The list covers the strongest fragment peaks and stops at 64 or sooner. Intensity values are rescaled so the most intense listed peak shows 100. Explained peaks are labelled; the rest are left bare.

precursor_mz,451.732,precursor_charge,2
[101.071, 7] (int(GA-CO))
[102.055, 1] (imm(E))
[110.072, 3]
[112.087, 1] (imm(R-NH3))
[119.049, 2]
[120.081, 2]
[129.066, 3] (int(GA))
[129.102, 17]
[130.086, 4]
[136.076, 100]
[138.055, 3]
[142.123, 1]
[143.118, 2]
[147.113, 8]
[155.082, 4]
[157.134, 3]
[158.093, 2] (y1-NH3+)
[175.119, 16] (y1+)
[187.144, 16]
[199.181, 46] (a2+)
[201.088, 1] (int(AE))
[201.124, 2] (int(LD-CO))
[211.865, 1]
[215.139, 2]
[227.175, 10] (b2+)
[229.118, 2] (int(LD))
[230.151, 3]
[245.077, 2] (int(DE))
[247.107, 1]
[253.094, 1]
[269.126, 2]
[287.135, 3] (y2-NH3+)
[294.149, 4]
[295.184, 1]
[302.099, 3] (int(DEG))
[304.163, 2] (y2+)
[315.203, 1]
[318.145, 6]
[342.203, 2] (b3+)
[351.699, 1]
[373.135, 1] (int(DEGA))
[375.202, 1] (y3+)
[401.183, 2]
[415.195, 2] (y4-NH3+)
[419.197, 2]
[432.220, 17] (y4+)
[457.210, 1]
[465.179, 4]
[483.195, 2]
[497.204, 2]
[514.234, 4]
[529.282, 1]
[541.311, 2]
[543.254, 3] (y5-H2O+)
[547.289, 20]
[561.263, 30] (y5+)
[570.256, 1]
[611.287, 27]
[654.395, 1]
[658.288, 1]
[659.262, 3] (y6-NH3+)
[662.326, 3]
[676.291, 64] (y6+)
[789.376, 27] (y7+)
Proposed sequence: ILDEGAER
Confidence: confident, 99%
Modifications: none
Monoisotopic mass: 901.4505 Da
Intensity explained: 49%
Cleavages seen: 7 of 7
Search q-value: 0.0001
Protein match: Tryptophan--tRNA ligase (trpS, P21656)
Residues: 300-307
Protein's organism: Bacillus subtilis
Measured neutral mass: 901.449 Da

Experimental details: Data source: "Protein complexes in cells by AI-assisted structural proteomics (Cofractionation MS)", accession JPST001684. The sample originates from Bacillus subtilis subsp. subtilis str. 168. Conditions of this sample: strain: 168. enzyme=trypsin. The measurements were made on Q Exactive.